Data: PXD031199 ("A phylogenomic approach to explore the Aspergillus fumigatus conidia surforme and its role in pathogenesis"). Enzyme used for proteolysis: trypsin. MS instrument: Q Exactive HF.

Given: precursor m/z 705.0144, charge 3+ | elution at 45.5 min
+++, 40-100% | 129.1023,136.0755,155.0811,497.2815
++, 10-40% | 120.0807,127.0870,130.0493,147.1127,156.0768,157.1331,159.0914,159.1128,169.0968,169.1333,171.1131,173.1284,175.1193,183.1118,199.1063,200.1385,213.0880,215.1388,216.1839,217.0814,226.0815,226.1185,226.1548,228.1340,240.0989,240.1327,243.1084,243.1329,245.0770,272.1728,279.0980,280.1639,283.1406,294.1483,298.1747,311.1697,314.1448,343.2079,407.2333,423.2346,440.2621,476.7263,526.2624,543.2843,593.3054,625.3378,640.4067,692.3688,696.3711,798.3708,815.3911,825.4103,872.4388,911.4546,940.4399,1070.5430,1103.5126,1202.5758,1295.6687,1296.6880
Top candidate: NQALEQNLVYDEAQGPPAR 50%; alternatively NQALEQNIVYDEAQGPPAR 50%
Interpreted peaks (top candidate):
- immonium Y, 136.0755
- y1, 175.1193
- b2-NH3, 226.0815
- b2, 243.1084
- internal QGP, 283.1406
- b3, 314.1448
- y3, 343.2079
- y4-NH3, 423.2346
- y4, 440.2621
- y5, 497.2815
- y6, 625.3378
- y7, 696.3711
- b7, 798.3708
- y8, 825.4103
- b8, 911.4546
- y9, 940.4399
- y10, 1103.5126
- y11, 1202.5758